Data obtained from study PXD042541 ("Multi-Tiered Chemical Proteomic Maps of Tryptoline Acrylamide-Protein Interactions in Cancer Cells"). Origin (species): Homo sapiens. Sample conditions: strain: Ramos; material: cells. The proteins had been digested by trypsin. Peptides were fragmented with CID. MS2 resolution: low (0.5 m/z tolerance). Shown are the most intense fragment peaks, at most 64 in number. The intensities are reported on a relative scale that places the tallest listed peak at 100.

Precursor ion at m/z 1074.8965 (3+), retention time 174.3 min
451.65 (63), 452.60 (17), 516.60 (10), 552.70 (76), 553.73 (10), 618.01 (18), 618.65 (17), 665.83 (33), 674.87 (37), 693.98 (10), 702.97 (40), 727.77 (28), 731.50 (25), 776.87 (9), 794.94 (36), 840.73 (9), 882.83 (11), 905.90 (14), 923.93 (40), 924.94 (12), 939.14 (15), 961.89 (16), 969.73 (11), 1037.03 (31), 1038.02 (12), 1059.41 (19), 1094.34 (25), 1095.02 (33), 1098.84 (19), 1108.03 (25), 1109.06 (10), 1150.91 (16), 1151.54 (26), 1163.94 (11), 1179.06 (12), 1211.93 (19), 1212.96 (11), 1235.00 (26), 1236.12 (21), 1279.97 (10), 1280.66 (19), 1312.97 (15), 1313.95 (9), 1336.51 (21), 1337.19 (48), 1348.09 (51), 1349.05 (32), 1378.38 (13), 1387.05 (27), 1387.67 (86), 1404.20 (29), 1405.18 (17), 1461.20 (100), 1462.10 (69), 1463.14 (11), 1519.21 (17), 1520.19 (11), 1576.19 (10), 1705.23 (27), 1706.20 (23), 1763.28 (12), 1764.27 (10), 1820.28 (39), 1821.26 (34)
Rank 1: [+304.2071]-FFQSFSDALIDEDPQAALEELTK[+304.2071]
Posterior probability: 0.99
Explained intensity: 65%
Protein: Protein SGT1 homolog (SUGT1, Q9Y2Z0)
Position in protein: 14-36
Organism: Homo sapiens
Observed mass: 3221.668 Da
Stretches of unproven order: F1-F2, S4-F5, S6-D7, P14-Q15
Ion assignments:
451.65 63 y1
452.60 17 n/a
516.60 10 n/a
552.70 76 y2
553.73 10 y2 13C
618.01 18 n/a
618.65 17 n/a
665.83 33 y3
674.87 37 n/a
693.98 10 n/a
702.97 40 n/a
727.77 28 b3
731.50 25 n/a
776.87 9 y4-H2O
794.94 36 y4
840.73 9 n/a
882.83 11 n/a
905.90 14 y5-H2O
923.93 40 y5
924.94 12 y5 13C
939.14 15 n/a
961.89 16 b5
969.73 11 n/a
1037.03 31 y6
1038.02 12 y6 13C
1059.41 19 n/a
1094.34 25 b17(2+)
1095.02 33 n/a
1098.84 19 n/a
1108.03 25 y7
1109.06 10 y7 13C
1150.91 16 b18(2+)
1151.54 26 n/a
1163.94 11 b7
1179.06 12 y8
1211.93 19 n/a
1212.96 11 n/a
1235.00 26 b8
1236.12 21 b8 13C
1279.97 10 b20(2+)
1280.66 19 n/a
1312.97 15 y21(2+)
1313.95 9 n/a
1336.51 21 b21(2+)
1337.19 48 n/a
1348.09 51 b9
1349.05 32 b9 13C
1378.38 13 n/a
1387.05 27 n/a
1387.67 86 n/a
1404.20 29 y10
1405.18 17 y10 13C
1461.20 100 b10
1462.10 69 b10 13C
1463.14 11 n/a
1519.21 17 y11
1520.19 11 y11 13C
1576.19 10 b11
1705.23 27 b12
1706.20 23 b12 13C
1763.28 12 y13
1764.27 10 y13 13C
1820.28 39 b13
1821.26 34 b13 13C